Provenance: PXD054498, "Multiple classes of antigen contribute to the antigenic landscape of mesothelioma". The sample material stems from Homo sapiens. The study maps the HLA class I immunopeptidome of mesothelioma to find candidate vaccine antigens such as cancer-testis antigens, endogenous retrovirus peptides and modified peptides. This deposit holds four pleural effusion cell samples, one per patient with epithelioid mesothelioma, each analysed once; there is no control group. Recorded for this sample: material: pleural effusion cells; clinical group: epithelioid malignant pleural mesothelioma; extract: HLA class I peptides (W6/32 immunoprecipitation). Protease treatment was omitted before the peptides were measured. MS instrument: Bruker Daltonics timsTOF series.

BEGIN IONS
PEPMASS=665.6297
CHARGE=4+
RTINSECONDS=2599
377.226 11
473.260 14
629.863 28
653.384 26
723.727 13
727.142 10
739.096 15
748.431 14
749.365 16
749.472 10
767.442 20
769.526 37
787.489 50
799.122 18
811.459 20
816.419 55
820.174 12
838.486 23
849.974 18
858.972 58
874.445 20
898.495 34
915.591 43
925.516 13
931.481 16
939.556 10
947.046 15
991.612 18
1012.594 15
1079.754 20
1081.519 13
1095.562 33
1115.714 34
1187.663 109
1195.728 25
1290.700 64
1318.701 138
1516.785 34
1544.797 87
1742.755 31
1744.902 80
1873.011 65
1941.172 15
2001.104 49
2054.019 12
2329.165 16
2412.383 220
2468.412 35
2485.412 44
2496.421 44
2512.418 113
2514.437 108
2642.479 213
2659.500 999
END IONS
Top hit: FRLPRPPPPEMPESLKKKLGLTQ (prob. 0.99)
Monoisotopic mass: 2658.5043 Da
Intensity explained: 71%
Bonds covered: 14 of 22
From protein: Solute carrier family 25 member 3 (SLC25A3, Q00325)
Species: Homo sapiens
Measured neutral mass: 2658.490 Da
Peaks accounted for:
653.38	b5-NH3
748.43	y20+++
749.47	b6-H2O
787.49	y7
816.42	b14++
838.49	b22+++
849.97	y15++
898.50	y16++
915.59	y8
947.05	y17++
1115.71	y10
1187.66	b10
1290.70	a11
1318.70	b11
1516.79	a13
1544.80	b13
1744.90	b15
1873.01	b16
2001.10	b17
2412.38	b21
2496.42	b22-NH3
2512.42	y22
2659.50	p